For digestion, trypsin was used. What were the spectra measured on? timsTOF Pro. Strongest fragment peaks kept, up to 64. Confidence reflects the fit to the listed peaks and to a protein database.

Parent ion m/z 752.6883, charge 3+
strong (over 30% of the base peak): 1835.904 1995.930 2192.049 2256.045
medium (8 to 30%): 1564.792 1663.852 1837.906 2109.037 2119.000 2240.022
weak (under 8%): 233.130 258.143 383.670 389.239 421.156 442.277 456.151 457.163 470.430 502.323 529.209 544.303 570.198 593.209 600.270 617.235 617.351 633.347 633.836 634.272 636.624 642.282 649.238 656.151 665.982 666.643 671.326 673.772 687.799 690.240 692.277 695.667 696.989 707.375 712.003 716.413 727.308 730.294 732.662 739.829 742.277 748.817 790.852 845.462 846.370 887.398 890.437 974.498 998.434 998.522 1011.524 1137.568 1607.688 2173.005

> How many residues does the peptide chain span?
Residue count: 19.

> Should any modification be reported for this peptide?
Reportable modification: yes; oxidation on M1 and carbamidomethylation on C3.

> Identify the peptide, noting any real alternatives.
- M(+15.99)LC(+57.02)GDVGQNKYEEVDLIEK	0.99

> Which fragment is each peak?
1995.930: y_17 | 2256.045: p | 1835.904: y_16 | 1564.792: y_13 | 1663.852: y_14 | 2109.037: y_18 | 617.351: y_5 | 1137.568: y_9 | 593.209: b_5 | 665.982: y_17^3 | 233.130: a_2 | 421.156: b_3 | 974.498: y_8 | 258.143: y_2-H2O | 692.277: b_6 | 845.462: y_7 | 529.209: b_5-CH4SO | 502.323: y_4 | 716.413: y_6 | 389.239: y_3